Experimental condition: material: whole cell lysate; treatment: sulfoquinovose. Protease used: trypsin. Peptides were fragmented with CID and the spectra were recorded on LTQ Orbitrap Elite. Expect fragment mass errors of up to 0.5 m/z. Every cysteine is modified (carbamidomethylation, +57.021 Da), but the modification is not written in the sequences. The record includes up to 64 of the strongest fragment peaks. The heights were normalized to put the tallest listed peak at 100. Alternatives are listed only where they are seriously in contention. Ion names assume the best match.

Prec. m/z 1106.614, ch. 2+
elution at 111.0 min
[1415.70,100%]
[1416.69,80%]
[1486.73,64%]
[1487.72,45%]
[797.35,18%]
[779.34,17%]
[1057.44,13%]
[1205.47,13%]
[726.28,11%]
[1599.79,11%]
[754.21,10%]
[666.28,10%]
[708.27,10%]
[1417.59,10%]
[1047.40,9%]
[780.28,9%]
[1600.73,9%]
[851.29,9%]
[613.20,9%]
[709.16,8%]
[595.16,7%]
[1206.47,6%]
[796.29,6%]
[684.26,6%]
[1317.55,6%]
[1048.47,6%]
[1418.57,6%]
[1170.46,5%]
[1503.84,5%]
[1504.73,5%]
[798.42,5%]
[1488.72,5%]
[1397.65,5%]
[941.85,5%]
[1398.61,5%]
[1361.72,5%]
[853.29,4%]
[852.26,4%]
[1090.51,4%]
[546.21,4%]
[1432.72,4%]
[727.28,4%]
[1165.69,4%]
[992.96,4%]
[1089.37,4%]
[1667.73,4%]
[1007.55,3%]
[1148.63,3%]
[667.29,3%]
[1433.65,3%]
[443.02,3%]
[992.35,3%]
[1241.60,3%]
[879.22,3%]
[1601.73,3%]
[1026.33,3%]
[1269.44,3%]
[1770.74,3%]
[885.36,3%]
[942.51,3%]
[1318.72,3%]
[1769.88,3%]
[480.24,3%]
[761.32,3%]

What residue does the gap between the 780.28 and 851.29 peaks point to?
They sit 71.01 apart, and that matches alanine (A) (residue mass 71.04).

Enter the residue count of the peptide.
The peptide is 22 residues long.

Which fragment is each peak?
m/z 443.02: b4
m/z 546.21: y5
m/z 595.16: b6-H2O
m/z 613.20: b6
m/z 708.27: b7-H2O
m/z 726.28: b7
m/z 727.28: b7 M+1
m/z 779.34: b8-H2O
m/z 780.28: y7
m/z 797.35: b8
m/z 798.42: b8 M+1
m/z 851.29: y8
m/z 852.26: y8 M+1
m/z 885.36: y18^2+
m/z 941.85: y19^2+
m/z 992.35: y20^2+
m/z 1007.55: b10
m/z 1047.40: y10
m/z 1048.47: y10 M+1
m/z 1090.51: b11-H2O
m/z 1165.69: b12
m/z 1205.47: y12
m/z 1206.47: y12 M+1
m/z 1361.72: b14
m/z 1397.65: y14-H2O
m/z 1415.70: y14
m/z 1416.69: y14 M+1
m/z 1432.72: b15
m/z 1433.65: b15 M+1
m/z 1486.73: y15
m/z 1487.72: y15 M+1
m/z 1503.84: b16
m/z 1504.73: b16 M+1
m/z 1599.79: y16
m/z 1600.73: y16 M+1
m/z 1769.88: y18
m/z 1770.74: y18 M+1

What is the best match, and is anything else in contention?
DITIGLIAPLTGPVAAYGDQVK
Probability correct: 99%
Alternatives: n/a